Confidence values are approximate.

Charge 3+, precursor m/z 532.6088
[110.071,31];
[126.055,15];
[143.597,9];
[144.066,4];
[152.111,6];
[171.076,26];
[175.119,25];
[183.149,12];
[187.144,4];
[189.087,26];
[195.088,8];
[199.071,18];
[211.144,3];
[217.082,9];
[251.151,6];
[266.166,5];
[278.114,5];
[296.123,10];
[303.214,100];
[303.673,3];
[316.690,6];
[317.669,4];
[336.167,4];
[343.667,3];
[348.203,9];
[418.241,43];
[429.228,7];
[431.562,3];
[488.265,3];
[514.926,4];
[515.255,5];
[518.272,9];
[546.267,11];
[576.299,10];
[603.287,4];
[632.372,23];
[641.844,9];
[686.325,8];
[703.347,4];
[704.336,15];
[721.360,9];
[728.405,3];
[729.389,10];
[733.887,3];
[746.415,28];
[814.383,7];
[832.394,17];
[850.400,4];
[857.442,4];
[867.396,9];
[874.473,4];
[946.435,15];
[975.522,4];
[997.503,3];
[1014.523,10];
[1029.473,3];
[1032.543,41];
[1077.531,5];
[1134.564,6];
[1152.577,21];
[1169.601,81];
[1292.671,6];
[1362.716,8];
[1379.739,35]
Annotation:
- immonium H, 110.071
- y2-NH3²⁺, 143.597
- y2²⁺, 152.111
- y1, 175.119
- int. PL-CO, 183.149
- a2, 189.087
- int. HG, 195.088
- b2-H2O, 199.071
- int. PL, 211.144
- b2, 217.082
- int. LH, 251.151
- y4²⁺, 266.166
- b3-H2O, 296.123
- y2, 303.214
- y5²⁺, 316.690
- int. PLH, 348.203
- y3, 418.241
- y7-NH3²⁺, 429.228
- y8²⁺, 488.265
- b5-H2O, 546.267
- y10-H2O²⁺, 576.299
- b6-H2O, 603.287
- y5, 632.372
- y11²⁺, 641.844
- b7-H2O, 704.336
- y6-H2O, 728.405
- y6-NH3, 729.389
- y13²⁺, 733.887
- y6, 746.415
- b8-H2O, 832.394
- b8, 850.400
- y7-NH3, 857.442
- y7, 874.473
- b9-H2O, 946.435
- y8, 975.522
- y9, 1032.543
- y10-NH3, 1152.577
- y10, 1169.601
- y12-NH3, 1362.716
- y12, 1379.739
Best candidate: ESPLHGTQNTIN[Deamidated]KR [near certain]
Chemical formula: C66H110N22O24 | Calculated monoisotopic mass: 1594.8063 Da | Cleavages seen: 13 of 13 | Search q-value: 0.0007

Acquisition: Sample origin: Homo sapiens. The sample: strain: HEK293T; material: cell lysate pulldown; extract: neutravidin affinity pulldown. Proteolytic enzyme: trypsin. The data come from Orbitrap Exploris 480. Note that fragments of known charge are reported as if singly charged.